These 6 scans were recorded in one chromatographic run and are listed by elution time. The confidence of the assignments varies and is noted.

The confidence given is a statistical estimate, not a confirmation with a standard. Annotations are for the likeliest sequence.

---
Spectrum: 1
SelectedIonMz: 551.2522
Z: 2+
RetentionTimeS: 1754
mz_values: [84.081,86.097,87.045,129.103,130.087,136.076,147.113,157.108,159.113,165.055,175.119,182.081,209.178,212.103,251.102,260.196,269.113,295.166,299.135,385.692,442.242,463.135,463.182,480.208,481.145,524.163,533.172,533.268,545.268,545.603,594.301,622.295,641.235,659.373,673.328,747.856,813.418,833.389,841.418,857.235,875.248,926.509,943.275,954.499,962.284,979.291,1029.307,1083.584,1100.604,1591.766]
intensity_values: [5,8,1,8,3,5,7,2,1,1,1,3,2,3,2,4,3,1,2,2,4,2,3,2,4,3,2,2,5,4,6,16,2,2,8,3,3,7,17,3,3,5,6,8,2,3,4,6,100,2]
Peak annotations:
136.076: immonium Y
182.081: y1+
251.102: y2-H2O+
269.113: y2+
463.182: y4-NH3+
480.208: y4+
594.301: a5+
622.295: b5+
833.389: b7+
Candidates, best first: {"SRQSYPNSY": "more likely than not"}
Likely interfering peptide: RLGDSSGPALK, 2+, precursor 550.81. Ions: y1+ 147.113, y2+ 260.196, b4+ 442.242, y7+ 659.373, b7+ 673.328, b9+ 841.418, b10+ 954.499

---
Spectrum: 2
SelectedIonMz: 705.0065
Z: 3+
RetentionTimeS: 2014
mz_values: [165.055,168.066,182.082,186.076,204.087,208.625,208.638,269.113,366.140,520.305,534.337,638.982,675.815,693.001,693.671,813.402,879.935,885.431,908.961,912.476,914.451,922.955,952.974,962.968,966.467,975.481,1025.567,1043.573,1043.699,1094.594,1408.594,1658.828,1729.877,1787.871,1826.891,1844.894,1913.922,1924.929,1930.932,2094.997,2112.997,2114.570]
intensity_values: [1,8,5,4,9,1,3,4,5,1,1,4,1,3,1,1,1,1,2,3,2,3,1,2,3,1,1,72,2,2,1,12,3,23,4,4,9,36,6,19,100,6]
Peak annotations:
182.082: y1+
269.113: y2+
885.431: y15-H2O++
922.955: b16++
962.968: y16++
966.467: b17++
1658.828: y14+
1787.871: y15+
1826.891: b16-H2O+
1844.894: b16+
1913.922: b17-H2O+
1924.929: y16+
2112.997: prec+
Candidates, best first: {"STHEGREQLKSRNSFSSY": "highly likely"}

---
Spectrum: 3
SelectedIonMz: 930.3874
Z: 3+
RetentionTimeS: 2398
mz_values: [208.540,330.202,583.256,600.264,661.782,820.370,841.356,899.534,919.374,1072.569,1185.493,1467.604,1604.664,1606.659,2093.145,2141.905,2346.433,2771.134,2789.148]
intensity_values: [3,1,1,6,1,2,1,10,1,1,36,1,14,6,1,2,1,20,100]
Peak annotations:
661.782: b11++
820.370: b7+
919.374: y7+
1185.493: b10+
1467.604: y13+
1604.664: y14+
2141.905: b19+
2789.148: prec+
Candidates, best first: {"GYGRDRDYSDHPSGGSYRDSYESY": "about even"}

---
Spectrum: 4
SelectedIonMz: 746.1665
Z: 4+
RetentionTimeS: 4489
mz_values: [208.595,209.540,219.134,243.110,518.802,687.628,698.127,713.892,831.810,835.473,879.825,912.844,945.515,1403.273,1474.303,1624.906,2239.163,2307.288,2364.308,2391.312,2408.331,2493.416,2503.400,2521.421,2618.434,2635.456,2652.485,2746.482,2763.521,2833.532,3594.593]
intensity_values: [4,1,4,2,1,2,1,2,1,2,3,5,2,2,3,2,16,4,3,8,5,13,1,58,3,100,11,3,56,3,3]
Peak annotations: none made
Candidates, best first: unknown

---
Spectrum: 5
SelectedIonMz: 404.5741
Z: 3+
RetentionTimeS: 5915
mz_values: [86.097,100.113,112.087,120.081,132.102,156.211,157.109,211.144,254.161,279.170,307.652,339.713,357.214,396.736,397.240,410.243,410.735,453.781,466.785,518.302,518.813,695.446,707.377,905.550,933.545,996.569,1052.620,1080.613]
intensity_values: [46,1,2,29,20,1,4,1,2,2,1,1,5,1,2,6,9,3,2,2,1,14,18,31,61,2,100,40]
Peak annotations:
86.097: immonium L/I
112.087: immonium R-NH3
120.081: immonium F
132.102: y1+
254.161: b2+
279.170: y2+
410.735: b7++
707.377: b6+
905.550: a8+
933.545: b8+
1052.620: a9+
1080.613: b9+
Candidates, best first: {"RPCPPRLLFL": "highly likely"}

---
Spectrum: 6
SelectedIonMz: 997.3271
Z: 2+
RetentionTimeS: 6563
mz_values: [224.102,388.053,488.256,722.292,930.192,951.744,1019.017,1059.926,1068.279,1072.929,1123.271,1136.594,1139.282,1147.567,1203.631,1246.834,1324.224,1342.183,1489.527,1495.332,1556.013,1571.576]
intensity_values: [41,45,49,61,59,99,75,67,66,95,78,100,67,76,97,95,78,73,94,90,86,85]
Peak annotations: none made
Candidates, best first: unassigned

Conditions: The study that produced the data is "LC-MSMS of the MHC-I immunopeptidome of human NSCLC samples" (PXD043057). The sample was obtained from Homo sapiens. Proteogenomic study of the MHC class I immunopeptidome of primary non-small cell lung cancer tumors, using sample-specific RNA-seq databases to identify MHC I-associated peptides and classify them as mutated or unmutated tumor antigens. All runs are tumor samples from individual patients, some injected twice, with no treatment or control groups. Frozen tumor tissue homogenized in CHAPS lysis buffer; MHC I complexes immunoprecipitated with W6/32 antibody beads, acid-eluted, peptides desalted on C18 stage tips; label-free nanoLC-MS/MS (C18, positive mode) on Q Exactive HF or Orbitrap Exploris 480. Sample details: material: lung tumor tissue; clinical group: non-small cell lung carcinoma; extract: MHC class I immunoprecipitation (W6/32), eluted peptides. No protease was added before measurement.